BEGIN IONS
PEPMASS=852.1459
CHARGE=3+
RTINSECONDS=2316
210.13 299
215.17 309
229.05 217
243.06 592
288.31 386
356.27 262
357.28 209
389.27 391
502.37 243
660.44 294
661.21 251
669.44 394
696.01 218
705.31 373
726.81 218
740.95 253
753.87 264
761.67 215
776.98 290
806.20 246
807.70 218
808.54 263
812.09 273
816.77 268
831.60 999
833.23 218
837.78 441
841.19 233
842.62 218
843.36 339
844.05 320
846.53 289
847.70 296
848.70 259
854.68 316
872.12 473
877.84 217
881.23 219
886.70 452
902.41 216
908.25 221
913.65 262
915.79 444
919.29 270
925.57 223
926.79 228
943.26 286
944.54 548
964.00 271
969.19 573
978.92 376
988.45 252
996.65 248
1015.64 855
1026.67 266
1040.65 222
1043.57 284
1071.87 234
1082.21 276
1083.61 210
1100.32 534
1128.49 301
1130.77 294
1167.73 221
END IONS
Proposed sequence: ELIIGDRQTGK[Carbamyl]TAIAIDTIINQK
Reliability: 85%
Next best: other (15%)
Calculated mass: 2553.4126 Da | Precursor error: +1.3 ppm | Explained intensity: 35% | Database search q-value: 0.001 | Protein: ATP synthase subunit alpha, mitochondrial (atp-1, Q9XXK1) | Taxon: Caenorhabditis elegans | Observed mass: 2553.416 Da | Residues whose order the peaks leave open: E1-L2, G5-Q8, G10-A13, D17-I19, N21-K23
Fragment ions: 215.17 a2 | 243.06 b2 | 356.27 b3 | 389.27 y3 | 502.37 y4 | 669.44 b12-H2O^2 | 761.67 b14-H2O^2 | 806.20 b15^2 | 831.60 y7 | 846.53 precursor-H2O^3 | 925.57 b8 | 944.54 y8 | 1015.64 y9 | 1026.67 b9 | 1043.57 y19^2 | 1083.61 b10 or b20^2 | 1100.32 y20^2 | 1128.49 y10

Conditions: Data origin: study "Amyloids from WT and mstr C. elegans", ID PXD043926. Origin (species): Caenorhabditis elegans. Young adult worms homogenized in NP-40 lysis buffer, Benzonase-treated; insoluble pellet washed, amyloids recovered in water washes and salted out with 200 mM NaCl; trypsin and chymotrypsin digestion; Orbitrap Fusion Lumos LC-MS/MS. The sample: strain: N2; genotype: wild type; material: whole worms; time: young adult; extract: amyloid enrichment (water-recovered, NaCl-precipitated insoluble fraction). Protein cleavage by trypsin. Instrument: Orbitrap Fusion Lumos, HCD. Fragments were measured at unit resolution, so match them within 0.5 m/z.